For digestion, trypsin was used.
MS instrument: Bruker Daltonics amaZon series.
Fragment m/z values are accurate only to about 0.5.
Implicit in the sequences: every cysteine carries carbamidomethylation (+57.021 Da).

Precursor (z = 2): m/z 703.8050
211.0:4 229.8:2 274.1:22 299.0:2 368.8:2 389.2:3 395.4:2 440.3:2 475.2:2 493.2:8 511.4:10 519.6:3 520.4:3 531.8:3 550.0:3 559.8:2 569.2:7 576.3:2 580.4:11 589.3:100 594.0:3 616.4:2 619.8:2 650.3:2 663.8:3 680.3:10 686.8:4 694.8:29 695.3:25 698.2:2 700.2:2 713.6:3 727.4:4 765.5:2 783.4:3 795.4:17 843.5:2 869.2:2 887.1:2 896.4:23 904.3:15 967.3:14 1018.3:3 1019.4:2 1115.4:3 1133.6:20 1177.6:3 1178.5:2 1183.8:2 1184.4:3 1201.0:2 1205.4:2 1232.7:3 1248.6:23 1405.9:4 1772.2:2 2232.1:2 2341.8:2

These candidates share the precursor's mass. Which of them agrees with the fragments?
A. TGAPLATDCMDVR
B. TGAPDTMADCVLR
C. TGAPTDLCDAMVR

TGAPLATDCMDVR, choice A. Count of matched b and y ions: 18 for A, 5 for B and 7 for C.

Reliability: firm
Assignments: 274.1 y2 | 520.4 y4 | 680.3 y5 | 795.4 y6 | 896.4 y7 | 967.3 y8 | 1177.6 y10 | 589.3 y10^2 | 1248.6 y11 | 440.3 b5 | 511.4 b6 | 727.4 b8 | 1133.6 b11 | 1232.7 b12 | 475.2 y8-H2O^2 | 531.8 y9-H2O^2 | 580.4 y10-H2O^2 | 493.2 b6-H2O | 1115.4 b11-H2O | 694.8 precursor-H2O^2 | 1178.5 y10 iso1